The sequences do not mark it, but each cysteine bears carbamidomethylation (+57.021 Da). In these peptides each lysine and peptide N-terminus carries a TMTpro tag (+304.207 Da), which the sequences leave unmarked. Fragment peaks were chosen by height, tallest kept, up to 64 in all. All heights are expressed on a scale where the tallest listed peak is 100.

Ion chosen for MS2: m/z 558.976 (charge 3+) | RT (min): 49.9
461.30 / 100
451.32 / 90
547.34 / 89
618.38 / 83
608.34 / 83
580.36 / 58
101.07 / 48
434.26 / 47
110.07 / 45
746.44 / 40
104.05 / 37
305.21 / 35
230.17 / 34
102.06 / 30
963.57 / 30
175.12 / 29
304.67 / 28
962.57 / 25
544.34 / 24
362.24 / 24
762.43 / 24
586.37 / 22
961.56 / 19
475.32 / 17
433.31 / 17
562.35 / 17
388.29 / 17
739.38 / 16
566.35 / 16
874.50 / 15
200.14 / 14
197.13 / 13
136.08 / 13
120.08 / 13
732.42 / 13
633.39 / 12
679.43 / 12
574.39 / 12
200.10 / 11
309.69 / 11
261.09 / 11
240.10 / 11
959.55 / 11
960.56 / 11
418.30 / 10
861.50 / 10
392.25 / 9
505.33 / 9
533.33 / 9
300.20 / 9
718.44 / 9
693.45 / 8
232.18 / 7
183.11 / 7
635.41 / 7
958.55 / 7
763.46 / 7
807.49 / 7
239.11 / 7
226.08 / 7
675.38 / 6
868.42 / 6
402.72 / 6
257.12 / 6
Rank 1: GVM[Oxidation]MENIEK
Assignment confidence: almost certain
Calculated monoisotopic mass: 1673.8978 Da | Intensity explained: 38% | Bond coverage: 8 of 8 | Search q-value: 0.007 | Observed mass: 1673.906 Da
Fragment assignments: 102.06 (immonium E) | 104.05 (immonium M) | 305.21 (intact tag) | 362.24 (b1) | 433.31 (a2) | 451.32 (y1) | 461.30 (b2) | 544.34 (b3-CH4SO) | 562.35 (y2-H2O) | 580.36 (y2) | 608.34 (b3) | 675.38 (b4-CH4SO) | 693.45 (y3) | 739.38 (b4) | 807.49 (y4) | 868.42 (b5)
Another precursor seems to contribute: SLQEVHLDK, 3+, precursor 559.67. Ions: 505.33 (b2) | 566.35 (y2) | 633.39 (b3) | 679.43 (y3) | 762.43 (b4) | 861.50 (b5)

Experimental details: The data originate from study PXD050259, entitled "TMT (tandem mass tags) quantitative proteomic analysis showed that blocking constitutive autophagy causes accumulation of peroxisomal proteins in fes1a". The sample derives from Arabidopsis thaliana. Recorded for this sample: material: seedlings; medium: MS solid medium. Cleaved with trypsin. How were the spectra acquired? On Q Exactive HF, using HCD.